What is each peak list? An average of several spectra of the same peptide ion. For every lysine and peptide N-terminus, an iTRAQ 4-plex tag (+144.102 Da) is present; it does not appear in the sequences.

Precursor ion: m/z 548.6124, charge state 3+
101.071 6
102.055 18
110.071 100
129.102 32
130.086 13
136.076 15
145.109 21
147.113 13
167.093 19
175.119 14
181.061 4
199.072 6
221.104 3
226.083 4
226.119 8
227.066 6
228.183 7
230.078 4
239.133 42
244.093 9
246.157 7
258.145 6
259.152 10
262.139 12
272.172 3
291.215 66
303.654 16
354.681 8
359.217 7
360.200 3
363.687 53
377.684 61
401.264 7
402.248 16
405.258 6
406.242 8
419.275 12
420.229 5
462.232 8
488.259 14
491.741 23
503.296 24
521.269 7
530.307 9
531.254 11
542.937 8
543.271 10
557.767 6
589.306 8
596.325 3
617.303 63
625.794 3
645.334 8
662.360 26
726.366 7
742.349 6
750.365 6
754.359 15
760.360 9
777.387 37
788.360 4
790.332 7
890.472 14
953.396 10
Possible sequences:
- NTQEHIDNEQK: 99%
Elemental formula: C62[13C]6H110N20[15N]2O25
Calculated mass: 1642.8154 Da
Intensity explained: 59%
Peak identities:
- 101.071: Q immonium
- 102.055: E immonium
- 110.071: H immonium
- 145.109: cleaved tag
- 226.083: NE-18 internal
- 230.078: DN internal
- 244.093: NE internal
- 259.152: b1
- 291.215: y1
- 360.200: b2
- 377.684: b5^2+
- 401.264: y2-18
- 402.248: y2-17
- 419.275: y2
- 488.259: b3
- 491.741: b7^2+
- 530.307: y3-18
- 542.937: prec-17^3+
- 543.271: prec-17^3+ M+1
- 589.306: a4
- 617.303: b4
- 645.334: y4-17
- 662.360: y4
- 726.366: a5
- 754.359: b5
- 760.360: y5-17
- 777.387: y5
- 890.472: y6

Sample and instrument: Origin (species): Plasmodium falciparum. Fragmentation by HCD.